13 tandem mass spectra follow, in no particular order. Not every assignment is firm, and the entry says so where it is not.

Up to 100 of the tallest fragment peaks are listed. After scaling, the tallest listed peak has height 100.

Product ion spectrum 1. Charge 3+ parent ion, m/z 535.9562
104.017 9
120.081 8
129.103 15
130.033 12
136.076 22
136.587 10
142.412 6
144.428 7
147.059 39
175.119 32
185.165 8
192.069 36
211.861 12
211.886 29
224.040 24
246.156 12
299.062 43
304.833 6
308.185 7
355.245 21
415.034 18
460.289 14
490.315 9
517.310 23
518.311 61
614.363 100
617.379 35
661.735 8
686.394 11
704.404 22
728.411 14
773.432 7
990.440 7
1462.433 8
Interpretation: RVVYVSC[+71.0371]NPGTLAR
Assignment confidence: good, 90%
Alternative assignments: nothing close
Annotated peaks: {"136.08": "Y immonium", "175.12": "y1", "246.16": "y2", "355.25": "b3", "460.29": "y4", "490.32": "a4", "517.31": "y5", "518.31": "b4", "614.36": "y6", "617.38": "b5", "686.39": "b6-18", "704.40": "b6", "728.41": "y7"}

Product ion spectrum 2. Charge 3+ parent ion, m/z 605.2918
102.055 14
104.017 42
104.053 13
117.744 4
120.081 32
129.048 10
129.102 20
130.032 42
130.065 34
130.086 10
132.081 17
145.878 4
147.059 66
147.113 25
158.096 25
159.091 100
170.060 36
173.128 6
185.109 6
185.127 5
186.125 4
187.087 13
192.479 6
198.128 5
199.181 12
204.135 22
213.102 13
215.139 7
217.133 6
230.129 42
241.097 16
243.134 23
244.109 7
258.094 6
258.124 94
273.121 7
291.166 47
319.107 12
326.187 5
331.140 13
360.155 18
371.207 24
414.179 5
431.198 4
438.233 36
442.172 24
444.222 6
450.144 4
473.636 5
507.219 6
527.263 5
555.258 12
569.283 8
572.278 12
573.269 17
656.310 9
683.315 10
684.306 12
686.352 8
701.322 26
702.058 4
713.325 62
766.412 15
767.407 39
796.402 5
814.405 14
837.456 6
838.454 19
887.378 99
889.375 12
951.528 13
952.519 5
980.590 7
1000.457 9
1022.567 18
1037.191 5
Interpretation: QSGWLELIC[+71.0371]GSMFSGK
Assignment confidence: good, 90%
Alternative assignments: nothing close
Annotated peaks: {"102.06": "E immonium", "104.05": "M immonium", "120.08": "F immonium", "129.10": "y1-18", "130.09": "y1-17", "147.11": "y1", "159.09": "W immonium", "186.13": "y2-18", "204.14": "y2", "215.14": "int. LE-28", "243.13": "int. LE", "244.11": "int. GW", "273.12": "b3", "291.17": "y3", "319.11": "int. C[+71.0371]GS", "331.14": "int. SGW", "438.23": "y4", "442.17": "b4-17", "444.22": "int. SGWL", "450.14": "int. C[+71.0371]GSM", "555.26": "b5-17", "569.28": "y5", "572.28": "b5", "656.31": "y6", "683.32": "b6-18", "684.31": "b6-17", "701.32": "b6", "713.33": "y7", "796.40": "b7-18", "814.41": "b7", "887.38": "y8", "1000.46": "y9"}

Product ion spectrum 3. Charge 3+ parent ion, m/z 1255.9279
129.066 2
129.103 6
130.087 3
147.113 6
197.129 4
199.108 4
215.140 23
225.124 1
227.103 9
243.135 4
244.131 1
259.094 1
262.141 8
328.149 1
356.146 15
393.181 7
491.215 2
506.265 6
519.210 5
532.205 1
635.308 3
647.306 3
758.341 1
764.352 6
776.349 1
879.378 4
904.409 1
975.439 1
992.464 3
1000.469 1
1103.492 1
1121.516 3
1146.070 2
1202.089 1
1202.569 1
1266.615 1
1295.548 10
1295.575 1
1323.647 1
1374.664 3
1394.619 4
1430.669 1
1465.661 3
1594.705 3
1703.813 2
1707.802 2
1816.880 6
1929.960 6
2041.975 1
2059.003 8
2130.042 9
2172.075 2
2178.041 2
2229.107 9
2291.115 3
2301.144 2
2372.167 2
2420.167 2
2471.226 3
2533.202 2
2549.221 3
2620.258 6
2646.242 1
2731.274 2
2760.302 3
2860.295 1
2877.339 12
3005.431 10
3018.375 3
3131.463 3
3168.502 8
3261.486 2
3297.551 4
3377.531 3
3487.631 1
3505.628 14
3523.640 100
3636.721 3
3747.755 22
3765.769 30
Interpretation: EIPEEYKEQAEELRNSLIEAVC[+71.0371]ELDEELMDK
Assignment confidence: good, 90%
Alternative assignments: nothing close
Annotated peaks: {"129.10": "y1-18", "130.09": "y1-17", "147.11": "y1", "199.11": "int. PE-28", "215.14": "a2", "225.12": "b2-18", "227.10": "int. PE", "243.14": "b2", "244.13": "y2-18", "259.09": "int. EE", "262.14": "y2", "356.15": "int. PEE", "393.18": "y3", "506.27": "y4", "519.21": "int. PEEY", "532.21": "int. C[+71.0371]ELD", "635.31": "y5", "647.31": "int. PEEYK", "764.35": "y6", "776.35": "int. PEEYKE", "879.38": "y7", "975.44": "y8-17", "992.46": "y8", "1000.47": "b8-18", "1103.49": "y9-18", "1121.52": "y9", "1146.07": "y19(2+)", "1202.09": "y20-17(2+)", "1266.62": "y21-17(2+)", "1295.55": "y10", "1374.66": "y23(2+)", "1394.62": "y11", "1430.67": "y24-17(2+)", "1465.66": "y12", "1594.71": "y13", "1707.80": "y14", "2041.98": "b17-17", "2059.00": "b17", "2172.08": "b18", "2178.04": "y18", "2291.12": "y19", "2301.14": "b19", "2372.17": "b20", "2420.17": "y20", "2471.23": "b21", "2549.22": "y21", "2620.26": "y22", "2731.27": "y23-17", "2860.30": "y24-17", "2877.34": "y24", "3005.43": "y25", "3131.46": "b26", "3168.50": "y26", "3297.55": "y27", "3487.63": "b29-17", "3505.63": "y29-18", "3523.64": "y29", "3636.72": "y30", "3765.77": "prec"}

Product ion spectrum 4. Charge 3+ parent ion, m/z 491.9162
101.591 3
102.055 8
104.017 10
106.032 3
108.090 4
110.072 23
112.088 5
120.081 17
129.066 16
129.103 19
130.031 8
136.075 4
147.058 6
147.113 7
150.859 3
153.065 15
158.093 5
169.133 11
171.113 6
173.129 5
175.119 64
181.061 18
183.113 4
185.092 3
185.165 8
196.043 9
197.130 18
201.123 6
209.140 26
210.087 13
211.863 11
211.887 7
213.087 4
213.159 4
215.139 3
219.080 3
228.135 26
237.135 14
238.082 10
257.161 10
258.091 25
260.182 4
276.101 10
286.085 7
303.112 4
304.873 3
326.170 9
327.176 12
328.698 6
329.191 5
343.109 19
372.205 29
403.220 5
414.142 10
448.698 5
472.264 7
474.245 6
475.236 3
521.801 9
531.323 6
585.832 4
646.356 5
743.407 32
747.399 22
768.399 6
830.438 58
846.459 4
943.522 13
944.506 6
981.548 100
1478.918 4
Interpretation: EC[+71.0371]GAVISPDKIDR
Assignment confidence: good, 90%
Alternative assignments: nothing close
Annotated peaks: {"102.06": "a1", "112.09": "R-17 immonium", "158.09": "y1-17", "175.12": "y1", "228.14": "int. GAV", "257.16": "y4-18(2+)", "276.10": "a2", "286.09": "b2-18", "303.11": "int. C[+71.0371]GA", "343.11": "b3-18", "372.21": "y6(2+)", "414.14": "b4-18", "472.26": "y8(2+)", "521.80": "y9(2+)", "531.32": "y4", "585.83": "y11(2+)", "646.36": "y5", "743.41": "y6", "830.44": "y7", "943.52": "y8"}

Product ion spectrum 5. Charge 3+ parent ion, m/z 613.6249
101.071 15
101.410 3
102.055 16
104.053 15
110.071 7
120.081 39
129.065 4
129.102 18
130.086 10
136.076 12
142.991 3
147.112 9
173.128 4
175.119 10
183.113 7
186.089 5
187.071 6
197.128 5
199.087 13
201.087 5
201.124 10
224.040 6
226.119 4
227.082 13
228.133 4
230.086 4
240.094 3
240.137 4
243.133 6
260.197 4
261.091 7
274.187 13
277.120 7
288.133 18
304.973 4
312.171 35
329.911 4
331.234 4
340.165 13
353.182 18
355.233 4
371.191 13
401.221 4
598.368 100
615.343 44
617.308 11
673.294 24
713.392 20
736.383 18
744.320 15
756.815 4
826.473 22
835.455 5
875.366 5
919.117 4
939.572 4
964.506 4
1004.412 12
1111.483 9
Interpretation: ERTGNDAMEVFEQALK via the M+1 peak
Assignment confidence: fair, 75%
Alternative assignments: something else - speculative, 25%
Annotated peaks: {"101.07": "Q immonium", "102.06": "a1", "104.05": "M immonium", "120.08": "F immonium", "129.10": "y1-18", "130.09": "y1-17", "147.11": "y1", "260.20": "y2", "331.23": "y3", "673.29": "b6", "744.32": "b7", "875.37": "b8", "1004.41": "b9"}

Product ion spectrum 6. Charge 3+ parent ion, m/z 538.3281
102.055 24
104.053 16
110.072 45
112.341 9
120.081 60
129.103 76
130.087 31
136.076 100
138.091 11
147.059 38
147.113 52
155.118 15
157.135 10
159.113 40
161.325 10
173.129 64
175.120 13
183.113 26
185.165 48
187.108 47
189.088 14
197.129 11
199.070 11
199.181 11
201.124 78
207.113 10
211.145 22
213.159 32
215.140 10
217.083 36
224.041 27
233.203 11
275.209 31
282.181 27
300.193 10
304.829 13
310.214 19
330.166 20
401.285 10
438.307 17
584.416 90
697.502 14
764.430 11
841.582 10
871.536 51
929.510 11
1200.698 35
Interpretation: LSVLSELC[+71.0371]LPLVKK
Assignment confidence: good, 90%
Alternative assignments: nothing close
Annotated peaks: {"102.06": "E immonium", "129.10": "y1-18", "130.09": "y1-17", "147.11": "y1", "173.13": "a2", "183.11": "b2-18", "201.12": "b2", "275.21": "y2", "282.18": "b3-18", "300.19": "b3", "310.21": "int. PLV", "330.17": "int. LSE", "438.31": "int. PLVK", "584.42": "y5", "697.50": "y6", "871.54": "y7", "1200.70": "y10"}

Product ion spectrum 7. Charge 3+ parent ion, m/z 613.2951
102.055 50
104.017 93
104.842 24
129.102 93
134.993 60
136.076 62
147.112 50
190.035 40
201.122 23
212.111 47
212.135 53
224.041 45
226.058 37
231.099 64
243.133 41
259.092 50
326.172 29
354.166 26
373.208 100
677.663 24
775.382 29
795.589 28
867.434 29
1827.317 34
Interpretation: EEIEAYAEKTETAPEK
Assignment confidence: good, 90%
Alternative assignments: nothing close
PTMs: none
Annotated peaks: {"102.06": "a1", "129.10": "y1-18", "136.08": "Y immonium", "147.11": "y1", "231.10": "a2", "259.09": "b2", "354.17": "b3-18", "373.21": "y3", "775.38": "y7"}

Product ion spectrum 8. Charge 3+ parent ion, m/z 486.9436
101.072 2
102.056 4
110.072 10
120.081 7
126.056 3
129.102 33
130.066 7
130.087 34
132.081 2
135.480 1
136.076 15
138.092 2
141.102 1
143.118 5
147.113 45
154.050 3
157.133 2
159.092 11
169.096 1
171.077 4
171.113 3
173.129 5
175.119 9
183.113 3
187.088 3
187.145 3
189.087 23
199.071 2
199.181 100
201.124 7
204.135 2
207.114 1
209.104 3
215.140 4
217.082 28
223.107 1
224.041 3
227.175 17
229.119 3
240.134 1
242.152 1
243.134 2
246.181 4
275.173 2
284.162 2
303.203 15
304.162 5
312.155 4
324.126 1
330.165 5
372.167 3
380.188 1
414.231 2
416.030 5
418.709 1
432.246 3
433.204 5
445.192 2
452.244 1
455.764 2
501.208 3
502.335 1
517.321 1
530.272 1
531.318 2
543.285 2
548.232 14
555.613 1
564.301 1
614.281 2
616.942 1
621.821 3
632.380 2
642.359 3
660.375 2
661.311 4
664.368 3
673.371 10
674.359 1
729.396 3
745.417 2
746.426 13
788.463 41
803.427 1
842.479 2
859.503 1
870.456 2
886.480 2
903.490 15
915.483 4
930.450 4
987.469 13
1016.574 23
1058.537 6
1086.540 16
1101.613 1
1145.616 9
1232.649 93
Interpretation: LLSELDTRVEGVK
Assignment confidence: firm, 99%
Alternative assignments: nothing close
PTMs: none
Annotated peaks: {"102.06": "E immonium", "129.10": "y1-18", "130.09": "y1-17", "147.11": "y1", "173.13": "int. LS-28", "183.11": "int. LS-18", "189.09": "int. SE-28", "199.07": "int. SE-18", "199.18": "a2", "201.12": "int. LS", "215.14": "int. EL-28", "217.08": "int. SE", "227.18": "b2", "229.12": "int. LD", "243.13": "int. EL", "246.18": "y2", "303.20": "y3", "312.16": "int. LSE-18", "330.17": "int. LSE", "414.23": "y4-18", "432.25": "y4", "445.19": "int. SELD", "452.24": "y8(2+)", "531.32": "y5", "664.37": "y12-18(2+)", "673.37": "y12(2+)", "788.46": "y7", "903.49": "y8", "1016.57": "y9", "1145.62": "y10", "1232.65": "y11"}

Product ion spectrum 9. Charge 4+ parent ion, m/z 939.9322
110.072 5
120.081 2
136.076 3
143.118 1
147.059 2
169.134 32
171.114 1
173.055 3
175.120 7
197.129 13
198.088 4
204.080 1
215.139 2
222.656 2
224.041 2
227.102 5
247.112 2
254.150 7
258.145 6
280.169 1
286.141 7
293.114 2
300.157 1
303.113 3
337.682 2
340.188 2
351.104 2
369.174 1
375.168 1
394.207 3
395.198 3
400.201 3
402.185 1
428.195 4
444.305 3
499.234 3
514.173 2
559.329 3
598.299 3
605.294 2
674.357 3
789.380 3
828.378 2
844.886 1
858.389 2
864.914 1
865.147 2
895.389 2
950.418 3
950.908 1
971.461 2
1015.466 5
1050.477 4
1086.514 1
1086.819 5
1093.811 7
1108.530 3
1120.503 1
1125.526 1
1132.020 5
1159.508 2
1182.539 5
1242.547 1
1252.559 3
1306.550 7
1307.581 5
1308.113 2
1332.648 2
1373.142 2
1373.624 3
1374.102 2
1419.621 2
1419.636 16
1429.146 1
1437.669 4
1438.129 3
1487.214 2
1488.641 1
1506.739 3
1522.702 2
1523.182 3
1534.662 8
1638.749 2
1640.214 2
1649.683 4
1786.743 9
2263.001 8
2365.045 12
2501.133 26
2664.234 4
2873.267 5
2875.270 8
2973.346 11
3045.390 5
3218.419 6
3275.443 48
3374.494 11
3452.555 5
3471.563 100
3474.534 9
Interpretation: DGIPVGC[+71.0371]AVEMIHTYSLIHDDLPC[+71.0371]MDDDDLRR
Assignment confidence: good, 90%
Alternative assignments: nothing close
Annotated peaks: {"110.07": "H immonium", "136.08": "Y immonium", "143.12": "int. GI-28", "169.13": "int. PV-28", "171.11": "int. GI", "173.06": "b2", "175.12": "y1", "197.13": "int. PV", "222.66": "y3(2+)", "254.15": "int. PVG", "258.15": "a3", "280.17": "y4(2+)", "286.14": "b3", "300.16": "int. AVE", "303.11": "int. GC[+71.0371]A", "337.68": "y5(2+)", "395.20": "y6(2+)", "428.20": "int. PVGC[+71.0371]", "444.31": "y3", "499.23": "int. PVGC[+71.0371]A", "559.33": "y4", "598.30": "int. PVGC[+71.0371]AV", "674.36": "y5", "789.38": "y6", "950.42": "y15(2+)", "1015.47": "y25(3+)", "1050.48": "y17(2+)", "1125.53": "y28(3+)", "1132.02": "y18(2+)", "1182.54": "y19(2+)", "1242.55": "y20-17(2+)", "1306.55": "y10", "1307.58": "y21(2+)", "1373.14": "y22(2+)", "1419.64": "y11", "1429.15": "y23-17(2+)", "1437.67": "y23(2+)", "1522.70": "y25(2+)", "1534.66": "y12", "1649.68": "y13", "1786.74": "y14", "2263.00": "y18", "2501.13": "y20", "2973.35": "y24", "3218.42": "y26", "3275.44": "y27", "3374.49": "y28", "3471.56": "y29"}

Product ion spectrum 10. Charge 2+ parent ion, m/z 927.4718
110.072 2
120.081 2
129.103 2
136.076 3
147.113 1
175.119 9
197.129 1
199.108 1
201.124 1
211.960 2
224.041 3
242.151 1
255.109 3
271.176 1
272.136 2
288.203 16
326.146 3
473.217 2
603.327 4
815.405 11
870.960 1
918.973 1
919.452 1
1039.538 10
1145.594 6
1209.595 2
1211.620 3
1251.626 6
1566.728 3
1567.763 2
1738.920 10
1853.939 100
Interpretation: DRAFLPDYSSITAEIR
Assignment confidence: good, 90%
Alternative assignments: nothing close
PTMs: none
Annotated peaks: {"120.08": "F immonium", "136.08": "Y immonium", "175.12": "y1", "255.11": "b2-17", "271.18": "y2-17", "272.14": "b2", "288.20": "y2", "326.15": "b3-17", "473.22": "b4-17", "603.33": "b5", "815.41": "b7", "1039.54": "y9", "1251.63": "y11", "1738.92": "y15", "1853.94": "prec"}

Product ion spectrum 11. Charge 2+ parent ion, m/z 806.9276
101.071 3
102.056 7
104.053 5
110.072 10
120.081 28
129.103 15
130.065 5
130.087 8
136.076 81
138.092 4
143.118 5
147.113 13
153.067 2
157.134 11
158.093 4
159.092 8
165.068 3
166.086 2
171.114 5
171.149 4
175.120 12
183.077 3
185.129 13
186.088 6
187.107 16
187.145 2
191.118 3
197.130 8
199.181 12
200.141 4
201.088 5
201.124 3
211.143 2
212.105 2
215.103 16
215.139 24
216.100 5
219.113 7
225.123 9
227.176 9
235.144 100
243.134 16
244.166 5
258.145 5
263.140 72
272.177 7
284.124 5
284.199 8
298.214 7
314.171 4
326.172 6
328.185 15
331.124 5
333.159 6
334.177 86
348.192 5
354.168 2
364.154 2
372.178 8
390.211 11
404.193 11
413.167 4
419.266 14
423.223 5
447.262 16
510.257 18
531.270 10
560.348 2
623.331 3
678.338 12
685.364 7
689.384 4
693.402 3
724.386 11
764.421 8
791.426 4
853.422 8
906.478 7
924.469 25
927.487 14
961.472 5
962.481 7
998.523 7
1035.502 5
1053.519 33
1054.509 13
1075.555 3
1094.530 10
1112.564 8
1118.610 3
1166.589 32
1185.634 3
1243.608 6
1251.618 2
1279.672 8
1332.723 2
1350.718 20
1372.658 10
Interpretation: YVALIEAETISFEK
Assignment confidence: firm, 99%
Alternative assignments: nothing close
PTMs: none
Annotated peaks: {"102.06": "E immonium", "120.08": "F immonium", "129.10": "y1-18", "130.09": "y1-17", "136.08": "Y immonium", "143.12": "int. VA-28", "147.11": "y1", "157.13": "int. AL-28", "171.11": "int. VA", "183.08": "int. EA-18", "185.13": "int. AL", "187.15": "int. TI-28", "197.13": "int. TI-18", "199.18": "int. LI-28", "201.09": "int. EA", "201.12": "int. IS", "215.14": "int. TI", "225.12": "int. IE-18", "227.18": "int. LI", "235.14": "a2", "243.13": "int. IE", "258.15": "y2-18", "263.14": "b2", "284.20": "int. VAL", "298.21": "int. ALI", "314.17": "int. IEA", "334.18": "b3", "348.19": "int. ISF", "419.27": "a4", "423.22": "y3", "447.26": "b4", "510.26": "y4", "560.35": "b5", "623.33": "y5", "689.38": "b6", "724.39": "y6", "853.42": "y7", "924.47": "y8", "1035.50": "y9-18", "1053.52": "y9", "1166.59": "y10", "1279.67": "y11", "1332.72": "y12-18", "1350.72": "y12"}

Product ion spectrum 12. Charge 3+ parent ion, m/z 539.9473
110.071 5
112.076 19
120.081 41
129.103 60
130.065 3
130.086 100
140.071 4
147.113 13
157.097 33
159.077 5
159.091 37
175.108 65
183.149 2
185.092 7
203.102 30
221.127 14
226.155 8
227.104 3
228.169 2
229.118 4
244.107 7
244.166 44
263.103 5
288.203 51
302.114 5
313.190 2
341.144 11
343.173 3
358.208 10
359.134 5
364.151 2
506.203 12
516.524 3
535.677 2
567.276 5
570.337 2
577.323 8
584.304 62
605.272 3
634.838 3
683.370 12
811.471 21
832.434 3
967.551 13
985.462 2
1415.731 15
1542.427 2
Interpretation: TTFDWGVKVPENPK
Assignment confidence: firm, 99%
Alternative assignments: nothing close
PTMs: none
Annotated peaks: {"120.08": "F immonium", "129.10": "y1-18", "130.09": "y1-17", "147.11": "y1", "157.10": "int. GV", "159.09": "W immonium", "175.11": "a2", "185.09": "b2-18", "203.10": "b2", "226.16": "y2-18", "227.10": "int. PE", "228.17": "int. VK", "244.11": "int. WG", "244.17": "y2", "263.10": "int. FD", "302.11": "int. DW", "341.14": "int. PEN", "358.21": "y3", "359.13": "int. DWG", "364.15": "int. TFD", "506.20": "int. FDWG", "567.28": "y5-17", "577.32": "y10(2+)", "584.30": "y5", "634.84": "y11(2+)", "683.37": "y6", "811.47": "y7", "967.55": "y9", "1415.73": "y12"}

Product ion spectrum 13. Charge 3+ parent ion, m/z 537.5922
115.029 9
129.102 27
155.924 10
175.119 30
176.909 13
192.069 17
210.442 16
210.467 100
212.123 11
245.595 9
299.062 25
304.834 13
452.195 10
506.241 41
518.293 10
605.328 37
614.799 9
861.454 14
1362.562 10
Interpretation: M(+15.99)RTTPM(+15.99)ANASTIER
Assignment confidence: good, 90%
Alternative assignments: nothing close
PTMs: oxidation on M1 and oxidation on M6
Annotated peaks: {"175.12": "y1", "506.24": "b4", "518.29": "y4", "605.33": "y5", "861.45": "y8"}

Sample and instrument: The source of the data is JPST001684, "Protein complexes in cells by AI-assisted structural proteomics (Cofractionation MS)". The sample material stems from Bacillus subtilis subsp. subtilis str. 168. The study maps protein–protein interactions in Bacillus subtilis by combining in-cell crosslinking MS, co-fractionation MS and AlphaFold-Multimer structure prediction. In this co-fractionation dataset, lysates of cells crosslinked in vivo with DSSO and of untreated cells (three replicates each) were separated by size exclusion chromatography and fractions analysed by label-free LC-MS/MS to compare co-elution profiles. Cleaved with trypsin. Measured on Q Exactive.